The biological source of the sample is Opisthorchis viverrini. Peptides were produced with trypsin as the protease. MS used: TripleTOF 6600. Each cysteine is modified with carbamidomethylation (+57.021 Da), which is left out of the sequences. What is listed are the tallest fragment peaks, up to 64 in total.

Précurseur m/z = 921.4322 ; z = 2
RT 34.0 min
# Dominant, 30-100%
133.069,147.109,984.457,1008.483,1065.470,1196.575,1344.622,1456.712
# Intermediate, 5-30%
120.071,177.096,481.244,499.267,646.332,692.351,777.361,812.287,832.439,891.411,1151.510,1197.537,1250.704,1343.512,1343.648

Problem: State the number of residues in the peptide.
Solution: 16 residues long.

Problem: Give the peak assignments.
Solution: 147.11 (y1 +K), 1008.48 (y8), 1065.47 (y9 +G), 1196.58 (y10 +M), 1343.65 (y11 +F), 1456.71 (y12 +L), 499.27 (b5), 646.33 (b6 +F), 777.36 (b7 +M), 891.41 (b9 +GG), 1151.51 (b11 +PY), 481.24 (b5-H2O)

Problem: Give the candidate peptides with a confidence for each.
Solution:
  SPNSLFMGGPYFYYAK (98%)

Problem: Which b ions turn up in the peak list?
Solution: b5, b6, b7, b9 and b11.